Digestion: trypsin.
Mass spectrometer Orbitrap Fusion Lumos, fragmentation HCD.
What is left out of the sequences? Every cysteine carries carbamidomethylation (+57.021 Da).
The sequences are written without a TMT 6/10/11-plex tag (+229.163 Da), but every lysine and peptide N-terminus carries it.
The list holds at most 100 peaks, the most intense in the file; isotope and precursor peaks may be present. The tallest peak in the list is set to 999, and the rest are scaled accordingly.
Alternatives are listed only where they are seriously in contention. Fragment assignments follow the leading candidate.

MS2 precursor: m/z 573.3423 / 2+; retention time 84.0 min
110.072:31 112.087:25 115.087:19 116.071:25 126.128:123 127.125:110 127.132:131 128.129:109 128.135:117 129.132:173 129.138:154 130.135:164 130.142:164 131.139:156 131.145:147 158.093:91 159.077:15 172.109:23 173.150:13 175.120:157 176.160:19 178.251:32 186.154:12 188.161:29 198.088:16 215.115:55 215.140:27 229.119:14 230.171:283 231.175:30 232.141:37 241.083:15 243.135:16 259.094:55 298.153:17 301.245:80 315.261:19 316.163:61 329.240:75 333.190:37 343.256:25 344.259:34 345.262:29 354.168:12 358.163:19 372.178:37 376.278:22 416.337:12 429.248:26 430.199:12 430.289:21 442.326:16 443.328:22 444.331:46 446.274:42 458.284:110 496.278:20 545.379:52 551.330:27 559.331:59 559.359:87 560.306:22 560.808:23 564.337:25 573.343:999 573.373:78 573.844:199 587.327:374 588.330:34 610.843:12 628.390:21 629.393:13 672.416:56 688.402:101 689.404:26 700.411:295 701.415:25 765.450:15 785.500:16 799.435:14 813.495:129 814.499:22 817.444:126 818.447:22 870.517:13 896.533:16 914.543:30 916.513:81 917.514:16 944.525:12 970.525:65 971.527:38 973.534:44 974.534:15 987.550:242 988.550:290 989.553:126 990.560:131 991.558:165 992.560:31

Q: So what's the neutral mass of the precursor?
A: Subtract 1.00728 from the m/z and multiply the result by 2: 1144.670 Da.

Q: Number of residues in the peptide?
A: A total of 8 residues.

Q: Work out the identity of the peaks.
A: 175.120 (y1) | 232.141 (y2) | 333.190 (y3) | 446.274 (y4) | 559.359 (y5) | 688.402 (y6) | 817.444 (y7) | 329.240 (b1) | 458.284 (b2) | 587.327 (b3) | 700.411 (b4) | 813.495 (b5) | 914.543 (b6) | 158.093 (y1-NH3) | 215.115 (y2-NH3) | 316.163 (y3-NH3) | 429.248 (y4-NH3) | 799.435 (y7-H2O) | 896.533 (b6-H2O) | 301.245 (a1) | 430.289 (a2) | 559.331 (a3) | 672.416 (a4) | 785.500 (a5) | 564.337 (prec-H2O^2) | 573.343 (prec^2) | 159.077 (int(TG)) | 215.140 (int(LT)) | 241.083 (int(EE-H2O)) | 243.135 (int(EI)) | 259.094 (int(EE)) | 354.168 (int(EEI-H2O)) | 372.178 (int(EEI)) | 112.087 (imm(R-NH3)) | 230.171 (cleaved tag) | 126.128 (reporter) | 127.125 (reporter) | 127.132 (reporter) | 128.129 (reporter) | 128.135 (reporter) | 129.132 (reporter) | 129.138 (reporter) | 130.135 (reporter) | 130.142 (reporter) | 131.139 (reporter) | 131.145 (reporter) | 231.175 (cleaved tag 13C) | 573.844 (prec^2 13C) | 588.330 (b3 13C) | 689.404 (y6 13C) | 701.415 (b4 13C) | 814.499 (b5 13C) | 818.447 (y7 13C)

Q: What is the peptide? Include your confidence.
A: VEEILTGR
Assignment confidence: confident, 99%

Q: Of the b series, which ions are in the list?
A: b1, b2, b3, b4, b5 and b6.

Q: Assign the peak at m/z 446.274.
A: m/z 446.274 is labelled y4, which refers to the last 4 residues (LTGR), charge 1+.

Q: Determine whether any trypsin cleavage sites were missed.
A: None present.